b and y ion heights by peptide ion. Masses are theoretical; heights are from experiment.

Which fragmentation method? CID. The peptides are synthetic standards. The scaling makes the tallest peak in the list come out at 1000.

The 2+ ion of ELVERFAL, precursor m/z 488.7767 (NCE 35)
203.139/228 [y2]
243.134/263 [b2]
318.179/18 [y5++]
342.202/123 [b3]
350.207/158 [y3]
367.713/456 [y6++]
387.711/35 [b6++]
423.229/351 [b7++]
424.255/88 [y7++]
471.245/404 [b4]
506.309/562 [y4]
627.346/53 [b5]
635.351/1000 [y5]
734.420/579 [y6]
774.414/70 [b6]
845.452/211 [b7]

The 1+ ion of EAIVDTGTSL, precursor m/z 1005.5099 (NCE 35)
314.171/27 [b3]
377.203/14 [y4]
413.239/55 [b4]
478.251/247 [y5]
528.266/110 [b5]
593.278/479 [y6]
629.314/384 [b6]
686.336/247 [b7]
692.346/493 [y7]
787.383/1000 [b8]
805.430/192 [y8]
874.415/1000 [b9]
876.467/14 [y9]

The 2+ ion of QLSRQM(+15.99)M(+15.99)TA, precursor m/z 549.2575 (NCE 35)
191.103/62 [y2]
242.150/188 [b2]
338.138/188 [y3]
454.210/188 [b7++]
485.173/250 [y4]
504.734/1000 [b8++]
613.342/125 [b5]
760.377/125 [b6]
769.333/125 [y6]
856.365/438 [y7]

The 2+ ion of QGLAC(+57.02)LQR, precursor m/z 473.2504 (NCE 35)
175.119/310 [y1]
186.087/30 [b2]
288.650/60 [y4++]
299.171/240 [b3]
303.178/560 [y2]
324.168/200 [y5++]
370.208/270 [b4]
380.710/200 [y6++]
409.221/40 [y7++]
416.262/840 [y3]
530.239/20 [b5]
576.292/1000 [y4]
643.323/50 [b6]
647.329/610 [y5]
760.413/120 [y6]
771.382/50 [b7]
817.435/120 [y7]

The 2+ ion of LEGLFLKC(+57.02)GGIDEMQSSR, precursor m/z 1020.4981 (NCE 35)
300.155/20 [b3]
349.183/40 [y3]
413.239/30 [b4]
477.242/50 [y4]
560.308/80 [b5]
608.282/160 [y5]
620.258/10 [y11++]
673.392/110 [b6]
684.306/100 [y12++]
716.861/10 [b13++]
737.325/530 [y6]
740.848/120 [y13++]
801.487/60 [b7]
814.382/230 [y14++]
846.410/110 [b15++]
852.352/300 [y7]
870.924/40 [y15++]
889.926/30 [b16++]
899.435/730 [y16++]
933.442/30 [b17++]
961.518/210 [b8]
963.956/70 [y17++]
965.436/90 [y8]
1075.560/30 [b10]
1079.479/620 [y10]
1188.645/60 [b11]
1239.509/1000 [y11]
1303.672/230 [b12]
1367.604/520 [y12]
1432.714/60 [b13]
1480.688/210 [y13]
1563.755/20 [b14]
1627.757/80 [y14]
1691.813/20 [b15]
1865.877/10 [b17]

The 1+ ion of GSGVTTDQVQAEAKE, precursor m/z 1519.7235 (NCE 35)
547.272/20 [y5]
618.273/20 [b7]
675.331/180 [y6]
746.332/30 [b8]
774.399/210 [y7]
845.400/290 [b9]
902.458/1000 [y8]
973.458/190 [b10]
1017.485/340 [y9]
1044.496/280 [b11]
1118.532/370 [y10]
1173.538/520 [b12]
1219.580/500 [y11]
1244.575/360 [b13]
1318.649/70 [y12]
1372.670/530 [b14]
1375.670/670 [y13]
1462.702/130 [y14]

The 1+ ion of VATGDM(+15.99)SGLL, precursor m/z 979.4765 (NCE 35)
444.209/36 [b5]
536.275/107 [y5]
591.244/107 [b6]
651.302/36 [y6]
678.276/196 [b7]
708.323/71 [y7]
735.298/107 [b8]
809.371/661 [y8]
848.382/1000 [b9]
880.408/36 [y9]